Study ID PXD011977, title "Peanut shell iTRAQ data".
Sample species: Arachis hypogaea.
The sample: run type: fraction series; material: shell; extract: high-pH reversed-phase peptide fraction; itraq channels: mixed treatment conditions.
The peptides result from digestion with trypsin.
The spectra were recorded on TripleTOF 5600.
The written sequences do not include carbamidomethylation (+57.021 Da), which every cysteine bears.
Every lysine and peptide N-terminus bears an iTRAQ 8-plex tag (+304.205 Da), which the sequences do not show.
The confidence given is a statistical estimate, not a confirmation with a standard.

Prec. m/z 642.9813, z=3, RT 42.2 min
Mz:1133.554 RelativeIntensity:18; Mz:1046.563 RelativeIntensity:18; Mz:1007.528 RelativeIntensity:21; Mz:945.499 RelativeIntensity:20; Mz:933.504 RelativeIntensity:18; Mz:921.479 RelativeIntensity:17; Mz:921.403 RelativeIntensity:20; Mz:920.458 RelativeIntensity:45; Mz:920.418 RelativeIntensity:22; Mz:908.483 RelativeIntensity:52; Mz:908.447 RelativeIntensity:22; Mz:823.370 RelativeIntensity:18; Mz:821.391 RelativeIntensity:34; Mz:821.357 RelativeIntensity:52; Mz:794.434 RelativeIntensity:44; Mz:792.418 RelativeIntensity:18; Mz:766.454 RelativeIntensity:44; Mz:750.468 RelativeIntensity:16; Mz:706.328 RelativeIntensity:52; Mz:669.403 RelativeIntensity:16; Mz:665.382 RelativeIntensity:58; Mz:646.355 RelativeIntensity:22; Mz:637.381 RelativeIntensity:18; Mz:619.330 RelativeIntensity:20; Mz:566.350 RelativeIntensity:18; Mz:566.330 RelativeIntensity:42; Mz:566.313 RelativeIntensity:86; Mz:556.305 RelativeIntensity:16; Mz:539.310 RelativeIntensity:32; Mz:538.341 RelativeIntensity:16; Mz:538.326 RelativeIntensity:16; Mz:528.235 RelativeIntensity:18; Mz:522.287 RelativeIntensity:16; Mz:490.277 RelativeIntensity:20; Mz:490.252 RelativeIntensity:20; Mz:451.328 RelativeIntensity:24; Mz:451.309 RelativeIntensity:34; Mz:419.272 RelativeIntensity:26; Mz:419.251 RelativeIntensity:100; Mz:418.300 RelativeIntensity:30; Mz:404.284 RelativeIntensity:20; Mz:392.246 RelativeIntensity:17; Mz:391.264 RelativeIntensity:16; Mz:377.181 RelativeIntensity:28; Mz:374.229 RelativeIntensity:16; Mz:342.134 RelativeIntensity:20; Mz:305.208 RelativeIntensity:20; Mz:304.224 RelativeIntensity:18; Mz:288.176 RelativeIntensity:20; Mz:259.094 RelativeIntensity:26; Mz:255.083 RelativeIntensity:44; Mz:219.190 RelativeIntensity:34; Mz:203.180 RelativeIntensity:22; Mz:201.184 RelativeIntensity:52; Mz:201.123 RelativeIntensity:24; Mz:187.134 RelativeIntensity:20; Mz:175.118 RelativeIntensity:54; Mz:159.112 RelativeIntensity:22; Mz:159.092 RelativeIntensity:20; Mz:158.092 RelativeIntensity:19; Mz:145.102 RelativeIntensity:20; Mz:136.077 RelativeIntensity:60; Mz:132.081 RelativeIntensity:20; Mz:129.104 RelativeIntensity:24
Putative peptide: NFVENVVDSELSDR 0.99
Elemental formula: C75[13C]7H131N22[15N]O30
Matched intensity: 34%
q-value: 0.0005
Measured neutral mass: 1925.922 Da
Order not shown by the fragments: S9-E10, S12-D13
Annotation: y1 (175.12), y3 (377.18), y4 (490.25), y6 (706.33), y7 (821.36), y8 (920.42), y10 (1133.55), b1 (419.25), b2 (566.33), b3 (665.38), b4 (794.43), b5 (908.48), b6 (1007.53), y1-NH3 (158.09), a1 (391.26), a2 (538.33), a3 (637.38)